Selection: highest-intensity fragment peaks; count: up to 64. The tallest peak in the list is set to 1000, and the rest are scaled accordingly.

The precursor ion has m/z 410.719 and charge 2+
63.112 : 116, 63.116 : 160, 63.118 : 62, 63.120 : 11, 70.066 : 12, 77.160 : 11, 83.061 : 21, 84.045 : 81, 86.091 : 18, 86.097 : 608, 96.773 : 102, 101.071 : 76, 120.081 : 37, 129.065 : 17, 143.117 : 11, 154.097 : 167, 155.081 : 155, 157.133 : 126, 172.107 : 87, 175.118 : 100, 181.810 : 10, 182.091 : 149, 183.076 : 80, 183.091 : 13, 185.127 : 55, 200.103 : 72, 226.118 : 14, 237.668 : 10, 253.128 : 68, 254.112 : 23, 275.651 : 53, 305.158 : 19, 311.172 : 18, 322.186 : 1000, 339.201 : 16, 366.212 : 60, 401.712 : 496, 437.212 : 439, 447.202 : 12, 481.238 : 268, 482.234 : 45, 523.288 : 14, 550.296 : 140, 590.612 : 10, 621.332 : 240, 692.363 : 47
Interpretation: QAALDFR, probability 0.99
Calculated monoisotopic mass: 819.4239 Da; Matched intensity: 81%; Bond coverage: 6 of 6; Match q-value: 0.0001; Precursor neutral mass: 819.423 Da
Fragment matches:
63.112 : 116 unassigned, 63.116 : 160 unassigned, 63.118 : 62 unassigned, 63.120 : 11 unassigned, 70.066 : 12 unassigned, 77.160 : 11 unassigned, 83.061 : 21 unassigned, 84.045 : 81 imm Q-NH3, 86.091 : 18 unassigned, 86.097 : 608 imm L/I, 96.773 : 102 unassigned, 101.071 : 76 a1, 120.081 : 37 imm F, 129.065 : 17 unassigned, 143.117 : 11 unassigned, 154.097 : 167 unassigned, 155.081 : 155 unassigned, 157.133 : 126 internal AL-CO, 172.107 : 87 a2, 175.118 : 100 y1, 181.810 : 10 unassigned, 182.091 : 149 b2-H2O, 183.076 : 80 b2-NH3, 183.091 : 13 unassigned, 185.127 : 55 internal AL, 200.103 : 72 b2, 226.118 : 14 unassigned, 237.668 : 10 unassigned, 253.128 : 68 b3-H2O, 254.112 : 23 b3-NH3, 275.651 : 53 y4²⁺, 305.158 : 19 y2-NH3, 311.172 : 18 y5²⁺, 322.186 : 1000 y2, 339.201 : 16 unassigned, 366.212 : 60 b4-H2O, 401.712 : 496 parent-H2O²⁺, 437.212 : 439 y3, 447.202 : 12 unassigned, 481.238 : 268 b5-H2O, 482.234 : 45 unassigned, 523.288 : 14 unassigned, 550.296 : 140 y4, 590.612 : 10 unassigned, 621.332 : 240 y5, 692.363 : 47 y6

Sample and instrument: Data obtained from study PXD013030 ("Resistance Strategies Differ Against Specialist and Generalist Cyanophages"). Sample conditions: organism: Synechococcus; treatment: cyanophage infection. Digested with trypsin. The instrument was Q Exactive, and the fragmentation method was HCD.